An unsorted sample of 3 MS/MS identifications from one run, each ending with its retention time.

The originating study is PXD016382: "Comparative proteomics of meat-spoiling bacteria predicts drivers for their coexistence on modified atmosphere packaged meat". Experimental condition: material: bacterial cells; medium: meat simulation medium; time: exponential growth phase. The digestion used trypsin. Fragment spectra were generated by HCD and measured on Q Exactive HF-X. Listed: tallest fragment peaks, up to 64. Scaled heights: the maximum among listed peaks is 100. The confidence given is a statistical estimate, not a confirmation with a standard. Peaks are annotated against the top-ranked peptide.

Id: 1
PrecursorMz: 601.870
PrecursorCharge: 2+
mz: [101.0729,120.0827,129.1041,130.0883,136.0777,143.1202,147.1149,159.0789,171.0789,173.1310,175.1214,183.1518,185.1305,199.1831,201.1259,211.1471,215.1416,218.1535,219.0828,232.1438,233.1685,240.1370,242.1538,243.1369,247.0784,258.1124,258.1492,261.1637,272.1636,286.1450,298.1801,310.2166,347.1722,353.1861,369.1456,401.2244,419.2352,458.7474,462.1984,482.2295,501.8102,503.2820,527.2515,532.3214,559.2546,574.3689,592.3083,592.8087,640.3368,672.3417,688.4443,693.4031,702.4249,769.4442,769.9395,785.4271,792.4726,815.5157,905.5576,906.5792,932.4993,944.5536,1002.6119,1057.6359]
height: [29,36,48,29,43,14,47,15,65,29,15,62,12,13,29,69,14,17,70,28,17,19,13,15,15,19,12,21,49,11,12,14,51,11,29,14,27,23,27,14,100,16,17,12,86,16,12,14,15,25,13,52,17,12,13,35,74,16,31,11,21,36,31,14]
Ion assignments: y1+ +K (147.11); y2+ +A (218.15); y6+ (693.40); y7+ +V (792.47); y8+ +L (905.56); y9+ +P (1002.61); y9++ (501.81); b2+ +IS (201.13); b3+ +P (298.18); y1-H2O+ (129.10); y1-NH3+ (130.09); a2+ (173.13); internal PLV (310.22); imm Q (101.07); imm F (120.08)
Plausible peptides:
1) ISPLVSQFLAK (very high)
Retention time: 56.3 min

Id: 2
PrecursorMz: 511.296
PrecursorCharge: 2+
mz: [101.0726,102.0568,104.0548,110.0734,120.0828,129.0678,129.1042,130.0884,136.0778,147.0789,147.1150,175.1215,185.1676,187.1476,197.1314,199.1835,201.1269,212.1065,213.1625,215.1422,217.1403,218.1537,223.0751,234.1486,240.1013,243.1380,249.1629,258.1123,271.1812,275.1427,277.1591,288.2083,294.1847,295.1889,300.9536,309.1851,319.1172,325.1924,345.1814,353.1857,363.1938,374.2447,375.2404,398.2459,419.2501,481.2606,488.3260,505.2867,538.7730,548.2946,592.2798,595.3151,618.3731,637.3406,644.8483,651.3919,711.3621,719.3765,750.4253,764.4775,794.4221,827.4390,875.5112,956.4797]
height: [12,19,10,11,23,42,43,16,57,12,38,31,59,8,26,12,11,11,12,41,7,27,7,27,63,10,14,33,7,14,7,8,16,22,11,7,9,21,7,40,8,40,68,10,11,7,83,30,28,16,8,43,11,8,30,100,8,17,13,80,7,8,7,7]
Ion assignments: y1+ +R (175.12); y2+ +I (288.21); y3+ +S (375.24); y4+ +L (488.33); y5+ +Y (651.39); y6+ +L (764.48); b2+ +EQ (258.11); y2-NH3+ (271.18); y7-NH3+ (875.51); b2-H2O+ (240.10); b3-H2O+ (353.19); a1+ (102.06); imm Q (101.07); imm Y (136.08)
Plausible peptides:
1) EQLYLSIR (very high)
Retention time: 47.2 min

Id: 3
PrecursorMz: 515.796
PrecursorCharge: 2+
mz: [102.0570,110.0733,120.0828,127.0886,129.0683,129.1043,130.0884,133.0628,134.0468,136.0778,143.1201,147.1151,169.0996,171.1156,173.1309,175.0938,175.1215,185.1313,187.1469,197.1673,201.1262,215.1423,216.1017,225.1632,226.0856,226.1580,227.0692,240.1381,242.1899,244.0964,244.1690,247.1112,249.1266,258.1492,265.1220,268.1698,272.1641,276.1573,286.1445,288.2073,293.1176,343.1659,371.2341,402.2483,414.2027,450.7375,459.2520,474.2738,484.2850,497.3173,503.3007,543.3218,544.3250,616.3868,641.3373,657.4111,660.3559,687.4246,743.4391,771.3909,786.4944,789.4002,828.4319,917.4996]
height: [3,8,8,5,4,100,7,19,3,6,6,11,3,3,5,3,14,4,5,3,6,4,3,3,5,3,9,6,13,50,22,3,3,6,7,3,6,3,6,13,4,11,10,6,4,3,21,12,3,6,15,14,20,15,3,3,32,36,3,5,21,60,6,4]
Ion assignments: y1+ +R (175.12); y2+ +L (288.21); y4+ +GE (474.27); y5+ +W (660.36); y6+ +E (789.40); y7+ +K (917.50); y7++ (459.25); b2+ +LK (242.19); b3+ +E (371.23); y6-H2O+ (771.39); y7-NH3++ (450.74); b2-NH3+ (225.16); imm E (102.06)
Plausible peptides:
1) LKEWGELR (very high)
Probably co-isolated: DQVAITAGVR (2+), giving b2+ (244.10); b3+ (343.17); b4+ (414.20); y5+ (503.30); y6+ (616.39); y7+ (687.42); y8+ (786.49)
Retention time: 37.0 min